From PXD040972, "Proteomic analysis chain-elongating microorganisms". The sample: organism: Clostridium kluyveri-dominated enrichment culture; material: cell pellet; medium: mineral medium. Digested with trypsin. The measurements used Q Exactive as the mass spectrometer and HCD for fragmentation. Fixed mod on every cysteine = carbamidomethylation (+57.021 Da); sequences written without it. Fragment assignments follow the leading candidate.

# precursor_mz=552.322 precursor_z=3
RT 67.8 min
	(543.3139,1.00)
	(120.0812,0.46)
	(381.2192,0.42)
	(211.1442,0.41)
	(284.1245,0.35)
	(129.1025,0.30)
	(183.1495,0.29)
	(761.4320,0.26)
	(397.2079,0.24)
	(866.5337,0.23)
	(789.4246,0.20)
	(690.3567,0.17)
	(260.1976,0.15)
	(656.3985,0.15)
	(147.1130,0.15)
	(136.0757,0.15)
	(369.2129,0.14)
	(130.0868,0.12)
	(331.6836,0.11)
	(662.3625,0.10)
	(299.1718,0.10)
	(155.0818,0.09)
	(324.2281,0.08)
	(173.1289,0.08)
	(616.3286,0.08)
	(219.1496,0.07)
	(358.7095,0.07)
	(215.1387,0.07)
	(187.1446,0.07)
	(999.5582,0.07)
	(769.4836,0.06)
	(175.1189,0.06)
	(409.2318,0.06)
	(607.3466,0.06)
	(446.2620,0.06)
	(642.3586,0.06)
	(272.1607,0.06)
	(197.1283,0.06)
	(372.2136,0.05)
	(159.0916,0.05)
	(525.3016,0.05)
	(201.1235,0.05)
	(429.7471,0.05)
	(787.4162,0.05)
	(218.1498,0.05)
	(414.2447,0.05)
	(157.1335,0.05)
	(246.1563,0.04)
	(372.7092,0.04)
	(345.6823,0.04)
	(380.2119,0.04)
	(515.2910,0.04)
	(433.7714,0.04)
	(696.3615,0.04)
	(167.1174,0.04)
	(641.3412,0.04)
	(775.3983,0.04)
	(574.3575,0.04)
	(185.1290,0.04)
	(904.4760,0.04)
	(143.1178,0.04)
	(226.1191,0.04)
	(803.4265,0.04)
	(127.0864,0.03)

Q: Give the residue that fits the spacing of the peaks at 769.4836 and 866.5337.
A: Observed 97.0501, residue mass 97.0528, matched to proline (P).

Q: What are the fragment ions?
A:
| m/z | ion |
|---|---|
| 147.1130 | y1 |
| 260.1976 | y2 |
| 446.2620 | y4 |
| 543.3139 | y5 |
| 272.1607 | y5^2 |
| 656.3985 | y6 |
| 769.4836 | y7 |
| 866.5337 | y8 |
| 433.7714 | y8^2 |
| 414.2447 | b3 |
| 690.3567 | b5 |
| 345.6823 | b5^2 |
| 789.4246 | b6 |
| 999.5582 | b8 |
| 129.1025 | y1-H2O |
| 130.0868 | y1-NH3 |
| 372.2136 | y3-NH3 |
| 525.3016 | y5-H2O |
| 662.3625 | a5 |
| 761.4320 | a6 |
| 127.0864 | int. PG-CO |
| 155.0818 | int. PG |
| 183.1495 | int. PL-CO |
| 197.1283 | int. VP |
| 211.1442 | int. PL |
| 284.1245 | int. PGE |
| 324.2281 | int. PLI |
| 397.2079 | int. IPGE |
| 607.3466 | int. PLIPGE |
| 120.0812 | imm(F) |

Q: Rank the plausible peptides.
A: RKEEFVPLIPGEIK
ID confidence: 0.99

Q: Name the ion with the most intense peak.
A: Peak m/z 543.3139 -> y5: the last 5 residues (PGEIK), charge 1+.

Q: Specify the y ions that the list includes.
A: y1, y2, y4, y5, y6, y7 and y8.

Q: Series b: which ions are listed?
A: b3, b5, b6 and b8.

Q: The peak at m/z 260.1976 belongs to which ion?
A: At m/z 260.1976 the ion is y2, which denotes the last 2 residues (IK), charge 1+.